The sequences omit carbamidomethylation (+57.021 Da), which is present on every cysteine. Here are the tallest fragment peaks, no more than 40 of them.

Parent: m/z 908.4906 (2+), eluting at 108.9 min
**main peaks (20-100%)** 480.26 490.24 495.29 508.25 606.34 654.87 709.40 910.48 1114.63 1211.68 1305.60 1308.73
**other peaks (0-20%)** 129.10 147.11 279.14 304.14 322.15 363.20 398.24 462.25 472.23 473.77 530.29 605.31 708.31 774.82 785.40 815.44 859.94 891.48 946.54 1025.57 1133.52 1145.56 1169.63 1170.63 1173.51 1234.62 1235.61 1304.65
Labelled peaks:
m/z 129.10: y1-H2O
m/z 147.11: y1
m/z 304.14: PSH-H2O internal
m/z 322.15: PSH internal
m/z 363.20: PPPA internal
m/z 398.24: y4
m/z 473.77: y10++
m/z 480.26: a5
m/z 490.24: b5-H2O
m/z 495.29: y5
m/z 508.25: b5
m/z 605.31: b6
m/z 606.34: y13++
m/z 654.87: y14++
m/z 815.44: y17++
m/z 946.54: y10
m/z 1114.63: y12
m/z 1211.68: y13
m/z 1308.73: y14
First choice: VSPSHPPPAPPLGSPPGPK (prob. 90%)
PTMs: none; Formula: C84H130N22O23; Monoisotopic mass: 1814.9679 Da; Explained intensity: 61%; Protein's organism: Homo sapiens; Order not shown by the fragments: V1-S2, P3-H5, P8-A9, P10-S14, P16-P18

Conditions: The sample was sourced from Homo sapiens. Recorded for this sample: material: peripheral blood mononuclear cell nuclear extract; treatment: none (nuclear proteome); extract: nuclear extract, FASP digest; method: label-free, SAX fractionation; fraction: SAX pH 11. Fragmentation was carried out by HCD.